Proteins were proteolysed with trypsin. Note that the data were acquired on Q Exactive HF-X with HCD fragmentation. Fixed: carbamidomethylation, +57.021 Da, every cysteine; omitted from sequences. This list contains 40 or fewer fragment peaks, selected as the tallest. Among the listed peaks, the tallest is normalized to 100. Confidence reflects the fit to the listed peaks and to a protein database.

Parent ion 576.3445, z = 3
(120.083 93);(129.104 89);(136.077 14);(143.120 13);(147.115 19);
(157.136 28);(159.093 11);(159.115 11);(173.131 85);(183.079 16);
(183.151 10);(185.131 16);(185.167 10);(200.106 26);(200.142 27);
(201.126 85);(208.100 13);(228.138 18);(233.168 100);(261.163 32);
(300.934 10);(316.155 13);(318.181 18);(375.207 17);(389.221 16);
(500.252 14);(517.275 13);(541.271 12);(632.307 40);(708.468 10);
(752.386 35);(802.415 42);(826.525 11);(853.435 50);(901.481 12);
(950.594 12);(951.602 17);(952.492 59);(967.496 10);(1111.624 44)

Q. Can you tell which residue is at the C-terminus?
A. K, that is, lysine.

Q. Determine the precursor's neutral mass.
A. 1726.012 Da = 3 × (m/z − 1.00728).

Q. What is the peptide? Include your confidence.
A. FINLKPIVGLDQAGGGK
ID confidence: probable

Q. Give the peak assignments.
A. y_1 = 147.115; y_4 = 318.181; y_5 = 389.221; y_6 = 517.275; y_7 = 632.307; y_9 = 802.415; y_10 = 901.481; y_12 = 1111.624; b_2 = 261.163; b_3 = 375.207; b_7 = 826.525; y_1-H2O = 129.104; y_6-NH3 = 500.252; a_2 = 233.168; QA internal = 200.106; IN-CO internal = 200.142; IN internal = 228.138; immonium F = 120.083